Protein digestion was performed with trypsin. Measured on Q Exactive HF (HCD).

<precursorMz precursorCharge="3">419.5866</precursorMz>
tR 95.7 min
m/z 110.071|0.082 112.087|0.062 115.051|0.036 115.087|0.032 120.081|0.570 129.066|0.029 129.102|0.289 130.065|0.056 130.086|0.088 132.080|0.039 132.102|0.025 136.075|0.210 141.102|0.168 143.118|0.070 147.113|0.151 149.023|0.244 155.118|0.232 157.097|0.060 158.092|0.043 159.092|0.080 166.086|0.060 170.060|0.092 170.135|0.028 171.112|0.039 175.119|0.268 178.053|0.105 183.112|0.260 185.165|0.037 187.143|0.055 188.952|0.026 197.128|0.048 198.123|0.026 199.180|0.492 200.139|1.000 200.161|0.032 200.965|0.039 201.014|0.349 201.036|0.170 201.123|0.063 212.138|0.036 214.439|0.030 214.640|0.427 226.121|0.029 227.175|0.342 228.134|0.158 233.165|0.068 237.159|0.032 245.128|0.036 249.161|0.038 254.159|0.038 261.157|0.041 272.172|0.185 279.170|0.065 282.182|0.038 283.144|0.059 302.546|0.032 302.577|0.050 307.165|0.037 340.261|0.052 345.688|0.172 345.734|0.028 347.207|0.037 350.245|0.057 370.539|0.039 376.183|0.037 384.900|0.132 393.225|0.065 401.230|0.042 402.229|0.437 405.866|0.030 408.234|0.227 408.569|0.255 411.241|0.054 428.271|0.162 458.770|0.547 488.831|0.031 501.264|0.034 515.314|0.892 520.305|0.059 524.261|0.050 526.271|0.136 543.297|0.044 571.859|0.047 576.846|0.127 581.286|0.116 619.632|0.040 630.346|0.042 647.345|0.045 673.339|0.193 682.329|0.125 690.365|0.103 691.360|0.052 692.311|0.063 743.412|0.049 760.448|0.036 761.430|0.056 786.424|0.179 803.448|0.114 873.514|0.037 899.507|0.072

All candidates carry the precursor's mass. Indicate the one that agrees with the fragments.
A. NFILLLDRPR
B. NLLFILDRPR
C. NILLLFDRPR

Option C. Tally of matched b and y ions: 6 for A, 9 for B and 13 for C.

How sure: firm
Fragment matches:
112.087: immonium R-NH3
120.081: immonium F
158.092: y1-NH3
175.119: y1
199.180: internal IL-CO
200.139: a2
214.640: y3^2+
227.175: internal IL
228.134: b2
233.165: internal LF-CO
254.159: y2-H2O
261.157: internal LF
272.172: y2
340.261: internal ILL
345.688: y5^2+
376.183: internal LFD
393.225: y6-H2O^2+
402.229: y6^2+
411.241: y3-NH3
428.271: y3
458.770: y7^2+
515.314: y8^2+
526.271: y4-NH3
543.297: y4
571.859: y9^2+
673.339: y5-NH3
690.365: y5
786.424: y6-NH3
803.448: y6
899.507: y7-NH3